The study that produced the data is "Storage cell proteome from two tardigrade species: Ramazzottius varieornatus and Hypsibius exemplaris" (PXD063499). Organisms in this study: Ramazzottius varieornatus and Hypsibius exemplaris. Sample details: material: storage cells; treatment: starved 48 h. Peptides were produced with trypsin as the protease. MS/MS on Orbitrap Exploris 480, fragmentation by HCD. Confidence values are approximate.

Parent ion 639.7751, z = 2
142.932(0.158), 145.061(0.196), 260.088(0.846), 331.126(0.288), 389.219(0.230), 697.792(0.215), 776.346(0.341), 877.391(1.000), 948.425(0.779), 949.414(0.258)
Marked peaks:
389.219	y5
776.346	y8
877.391	y9
948.425	y10
145.061	b2
260.088	b3
331.126	b4
Proposed sequence: SGDAATEEEGGAGK (90%)
Modifications: none
Elemental formula: C49H79N15O25
Calculated monoisotopic mass: 1277.5372 Da
Precursor error: -1.2 ppm
Backbone bonds with an ion: 6 of 13
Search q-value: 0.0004
From protein: Uncharacterized protein (BV898_06842, A0A1W0WVI5)
Location: 678-691
Observed mass: 1277.536 Da
Stretches of unproven order: S1-G2, G10-K14